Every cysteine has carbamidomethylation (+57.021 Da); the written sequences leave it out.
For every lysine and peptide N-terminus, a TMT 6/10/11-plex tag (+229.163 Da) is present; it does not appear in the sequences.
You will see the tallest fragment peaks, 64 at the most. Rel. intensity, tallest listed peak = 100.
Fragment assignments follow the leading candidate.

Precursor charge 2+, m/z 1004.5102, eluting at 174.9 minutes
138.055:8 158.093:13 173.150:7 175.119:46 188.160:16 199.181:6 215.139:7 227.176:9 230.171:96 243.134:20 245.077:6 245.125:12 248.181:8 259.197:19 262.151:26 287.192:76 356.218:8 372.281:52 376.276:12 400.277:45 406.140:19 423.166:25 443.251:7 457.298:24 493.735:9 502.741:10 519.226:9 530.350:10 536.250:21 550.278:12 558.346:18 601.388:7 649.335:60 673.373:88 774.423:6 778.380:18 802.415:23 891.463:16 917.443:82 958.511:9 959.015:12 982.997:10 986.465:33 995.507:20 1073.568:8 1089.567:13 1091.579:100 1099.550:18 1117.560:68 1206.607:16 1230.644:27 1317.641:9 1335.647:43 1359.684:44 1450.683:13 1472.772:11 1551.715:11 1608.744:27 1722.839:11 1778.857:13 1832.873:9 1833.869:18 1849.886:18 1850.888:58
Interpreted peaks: none made
Best candidate: none found

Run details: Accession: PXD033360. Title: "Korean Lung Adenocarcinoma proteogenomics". The sample material stems from Homo sapiens. Recorded for this sample: material: lung tissue; clinical group: never-smoker lung adenocarcinoma without EGFR or ALK alteration; extract: tryptic peptides, high-pH reversed-phase fraction, global proteome; fraction: 19. The digesting enzyme was trypsin. Note that the data were acquired on Q Exactive with HCD fragmentation.